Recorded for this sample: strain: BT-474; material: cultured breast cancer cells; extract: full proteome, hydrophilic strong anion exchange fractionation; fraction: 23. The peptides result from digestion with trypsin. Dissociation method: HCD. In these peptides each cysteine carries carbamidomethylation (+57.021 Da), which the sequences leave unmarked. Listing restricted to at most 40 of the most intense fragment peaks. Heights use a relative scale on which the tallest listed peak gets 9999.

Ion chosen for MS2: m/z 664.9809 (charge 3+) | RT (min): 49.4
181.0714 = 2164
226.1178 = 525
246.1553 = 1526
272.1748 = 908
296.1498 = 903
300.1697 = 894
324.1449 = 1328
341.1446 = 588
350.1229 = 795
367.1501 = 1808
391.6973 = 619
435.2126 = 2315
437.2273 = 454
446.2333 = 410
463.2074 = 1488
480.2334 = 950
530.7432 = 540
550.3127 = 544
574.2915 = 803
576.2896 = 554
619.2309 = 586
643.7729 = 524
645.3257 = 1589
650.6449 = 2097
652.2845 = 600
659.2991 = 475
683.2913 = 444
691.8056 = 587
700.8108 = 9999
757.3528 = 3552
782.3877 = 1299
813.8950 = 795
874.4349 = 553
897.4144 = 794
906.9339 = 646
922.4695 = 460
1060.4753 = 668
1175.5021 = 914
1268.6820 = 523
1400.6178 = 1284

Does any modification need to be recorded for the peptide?
Reportable modification: yes; carbamylation on the N-terminus.

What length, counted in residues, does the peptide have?
Number of residues: 16.

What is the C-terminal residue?
Arginine, i.e. R.

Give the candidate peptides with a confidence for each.
[Carbamyl]-HWILPQDYDHAQAEAR
ID confidence: very strong, 99%

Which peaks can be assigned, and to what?
- y12^2, 700.81
- y13^2, 757.35
- b1, 181.07
- b2, 367.15
- y6, 645.33
- y2, 246.16
- y7, 782.39
- y12, 1400.62
- b3, 480.23
- y10, 1175.50
- internal-WI-28, 272.17
- internal-WI, 300.17
- y5, 574.29
- y14^2, 813.90
- y8, 897.41
- y9, 1060.48
- y15^2, 906.93
- y7^2, 391.70
- y11^2, 652.28
- internal-PQD, 341.14
- y12-18^2, 691.81
- internal-PQDYD, 619.23
- y9^2, 530.74
- internal-PQ, 226.12
- y11-17^2, 643.77
- p-17^3, 659.30
- y4, 446.23

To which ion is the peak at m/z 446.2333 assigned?
At m/z 446.2333 the ion is y4, which denotes the last 4 residues (AEAR), charge 1+.

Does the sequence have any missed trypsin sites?
None.

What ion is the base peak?
m/z 700.8108 is assigned as y12^2, that is, the last 12 residues (PQDYDHAQAEAR), charge 2+.

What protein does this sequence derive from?
Reticulocalbin-1 (RCN1, Q15293), residues 271 to 286.